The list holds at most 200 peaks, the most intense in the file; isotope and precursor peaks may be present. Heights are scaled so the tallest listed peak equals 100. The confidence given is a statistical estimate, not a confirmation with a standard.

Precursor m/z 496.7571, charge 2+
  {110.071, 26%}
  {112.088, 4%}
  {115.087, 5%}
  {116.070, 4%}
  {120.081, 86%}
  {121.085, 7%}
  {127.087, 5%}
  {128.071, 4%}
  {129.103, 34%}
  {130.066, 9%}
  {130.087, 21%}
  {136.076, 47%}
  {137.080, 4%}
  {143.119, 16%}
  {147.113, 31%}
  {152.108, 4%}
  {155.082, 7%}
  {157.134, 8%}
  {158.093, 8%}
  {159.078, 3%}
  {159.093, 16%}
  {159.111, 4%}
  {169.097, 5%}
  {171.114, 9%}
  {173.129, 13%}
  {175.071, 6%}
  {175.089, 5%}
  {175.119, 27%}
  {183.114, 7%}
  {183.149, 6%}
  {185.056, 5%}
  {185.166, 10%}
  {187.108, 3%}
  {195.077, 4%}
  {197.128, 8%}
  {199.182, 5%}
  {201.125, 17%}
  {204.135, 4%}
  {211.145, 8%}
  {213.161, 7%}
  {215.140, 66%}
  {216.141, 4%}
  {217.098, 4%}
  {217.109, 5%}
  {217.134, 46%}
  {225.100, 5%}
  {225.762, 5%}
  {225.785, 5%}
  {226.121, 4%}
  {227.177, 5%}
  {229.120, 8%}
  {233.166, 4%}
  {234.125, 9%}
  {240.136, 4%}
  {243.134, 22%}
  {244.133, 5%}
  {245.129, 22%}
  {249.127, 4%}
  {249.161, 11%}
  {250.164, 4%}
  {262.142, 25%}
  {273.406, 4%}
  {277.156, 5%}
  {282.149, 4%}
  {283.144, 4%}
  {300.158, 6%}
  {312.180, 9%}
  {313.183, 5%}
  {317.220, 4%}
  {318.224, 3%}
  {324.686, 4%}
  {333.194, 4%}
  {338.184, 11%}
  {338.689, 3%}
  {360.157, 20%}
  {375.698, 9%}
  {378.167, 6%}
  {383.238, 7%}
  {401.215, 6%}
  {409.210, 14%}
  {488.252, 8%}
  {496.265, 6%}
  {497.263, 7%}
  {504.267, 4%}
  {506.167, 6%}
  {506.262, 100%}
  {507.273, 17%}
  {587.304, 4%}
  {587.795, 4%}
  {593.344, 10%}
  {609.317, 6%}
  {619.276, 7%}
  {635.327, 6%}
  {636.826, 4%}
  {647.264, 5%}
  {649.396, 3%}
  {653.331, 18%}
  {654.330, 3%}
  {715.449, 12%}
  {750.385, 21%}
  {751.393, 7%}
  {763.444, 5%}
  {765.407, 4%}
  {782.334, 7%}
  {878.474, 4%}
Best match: LEPFPFDK
P(correct): 99%
PTMs: none; Elemental formula: C49H69N9O13; Monoisotopic mass: 991.5015 Da; Precursor mass error: -1.8 ppm; Explained intensity: 43%; Bond coverage: 6 of 7; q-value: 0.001; Precursor neutral mass: 991.500 Da; Order not shown by the fragments: L1-E2
Marked peaks:
y4	506.262
immonium F	120.081
a2	215.140
y1-18	129.103
y1	147.113
y2	262.142
b2	243.134
y6	750.385
y1-17	130.087
internal PFD	360.157
y5	653.331
y3	409.210
y6^2+	375.698
y4-18	488.252
y6 isotope	751.393
immonium F isotope	121.085
y5-18	635.327
y2-18	244.133
a2 isotope	216.141
y5 isotope	654.330

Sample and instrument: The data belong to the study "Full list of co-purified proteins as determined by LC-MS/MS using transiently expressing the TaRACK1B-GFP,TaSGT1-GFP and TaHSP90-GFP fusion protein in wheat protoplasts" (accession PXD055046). The sample originates from Triticum aestivum. The sample: material: protoplasts; genotype: transient expression of TaSGT1-GFP; treatment: bait TaSGT1-GFP; time: 16 h after transfection; extract: immunoprecipitation eluate. Proteins were subjected to digestion with trypsin. Fragmentation by HCD.